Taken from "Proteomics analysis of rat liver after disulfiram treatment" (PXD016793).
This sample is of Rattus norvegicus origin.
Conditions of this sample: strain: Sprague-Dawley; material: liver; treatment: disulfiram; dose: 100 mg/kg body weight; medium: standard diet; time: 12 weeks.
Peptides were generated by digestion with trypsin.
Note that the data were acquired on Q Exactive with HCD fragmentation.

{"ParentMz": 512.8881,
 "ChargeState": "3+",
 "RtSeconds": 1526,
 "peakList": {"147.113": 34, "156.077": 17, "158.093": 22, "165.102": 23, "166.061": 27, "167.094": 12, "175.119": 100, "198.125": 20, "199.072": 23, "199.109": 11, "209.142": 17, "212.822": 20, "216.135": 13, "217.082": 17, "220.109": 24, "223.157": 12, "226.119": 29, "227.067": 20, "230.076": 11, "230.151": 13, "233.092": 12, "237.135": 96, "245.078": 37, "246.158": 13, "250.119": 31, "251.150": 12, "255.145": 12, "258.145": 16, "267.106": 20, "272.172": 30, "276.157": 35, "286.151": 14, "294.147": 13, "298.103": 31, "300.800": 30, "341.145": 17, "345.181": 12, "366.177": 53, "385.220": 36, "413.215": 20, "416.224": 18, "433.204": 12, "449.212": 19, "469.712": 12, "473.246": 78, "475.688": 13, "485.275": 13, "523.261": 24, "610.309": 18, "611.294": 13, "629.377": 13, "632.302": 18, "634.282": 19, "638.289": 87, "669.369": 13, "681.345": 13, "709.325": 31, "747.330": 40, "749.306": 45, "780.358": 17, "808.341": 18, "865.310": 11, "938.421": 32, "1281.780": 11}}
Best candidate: PQDEEPC(+57.02)AHPNSR [0.99]
Mods: carbamidomethylation on C7
Molecular formula: C61H93N21O24S
Monoisotopic mass: 1535.6423 Da
Precursor error: +0.1 ppm
Bond coverage: 7 of 12
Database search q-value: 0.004
Taxon: Rattus norvegicus
Marked peaks:
175.119 → y1
473.246 → y4
610.309 → y5
681.345 → y6
938.421 → y8
469.712 → y8^2+
226.119 → b2
341.145 → b3
158.093 → y1-NH3
198.125 → a2